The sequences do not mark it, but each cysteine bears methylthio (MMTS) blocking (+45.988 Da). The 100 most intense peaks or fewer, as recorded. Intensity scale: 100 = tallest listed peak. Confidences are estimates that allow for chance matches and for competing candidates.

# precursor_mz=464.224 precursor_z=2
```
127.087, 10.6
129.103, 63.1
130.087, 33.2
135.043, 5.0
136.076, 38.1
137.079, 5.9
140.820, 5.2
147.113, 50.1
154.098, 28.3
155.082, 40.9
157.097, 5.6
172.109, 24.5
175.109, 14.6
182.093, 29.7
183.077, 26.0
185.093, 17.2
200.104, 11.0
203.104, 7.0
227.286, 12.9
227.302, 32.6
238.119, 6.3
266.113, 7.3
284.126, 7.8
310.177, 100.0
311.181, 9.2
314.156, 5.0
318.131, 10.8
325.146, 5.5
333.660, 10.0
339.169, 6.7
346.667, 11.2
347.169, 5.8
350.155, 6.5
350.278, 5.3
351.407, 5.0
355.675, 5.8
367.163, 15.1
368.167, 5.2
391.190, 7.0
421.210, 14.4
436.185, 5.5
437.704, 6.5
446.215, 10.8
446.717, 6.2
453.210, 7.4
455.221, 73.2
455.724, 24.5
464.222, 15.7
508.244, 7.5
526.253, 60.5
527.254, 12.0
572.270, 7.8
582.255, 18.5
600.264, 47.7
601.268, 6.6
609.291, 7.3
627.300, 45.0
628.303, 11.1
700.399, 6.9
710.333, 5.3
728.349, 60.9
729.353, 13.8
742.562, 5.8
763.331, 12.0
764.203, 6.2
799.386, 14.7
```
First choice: QATTSEYK, probability 99%
Modifications: none
Molecular formula: C39H62N10O16
Monoisotopic mass: 926.4345 Da
Explained intensity: 73%
Backbone bonds with an ion: 6 of 7
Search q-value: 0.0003
Observed mass: 926.433 Da
Order not shown by the fragments: S5-E6
Peak identities: y1-H2O (129.103); y1-NH3 (130.087); immonium Y (136.076); immonium Y 13C (137.079); y1 (147.113); a2 (172.109); int(TT-CO) (175.109); b2-H2O (182.093); b2-NH3 (183.077); int(TT-H2O) (185.093); b2 (200.104); int(TT) (203.104); b3-NH3 (284.126); y2 (310.177); y2 13C (311.181); y5++ (314.156); int(TSE) (318.131); y6-H2O++ (355.675); y7-H2O++ (391.190); y3-H2O (421.210); parent-H2O++ (455.221); parent-H2O++ 13C (455.724); y4-H2O (508.244); y4 (526.253); y4 13C (527.254); b6-H2O (600.264); b6-H2O 13C (601.268); y5-H2O (609.291); y5 (627.300); y5 13C (628.303); y6-H2O (710.333); y6 (728.349); y6 13C (729.353); b7-H2O (763.331); y7 (799.386)

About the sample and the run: The sample originates from Arabidopsis thaliana. The sample: strain: Col-0; material: seedlings, 7-day-old; extract: streptavidin pull-down of biotinylated proteins, on-bead trypsin digest. Protease for the digest: trypsin. Instrument used: Orbitrap Exploris 480. Fragmentation used: HCD.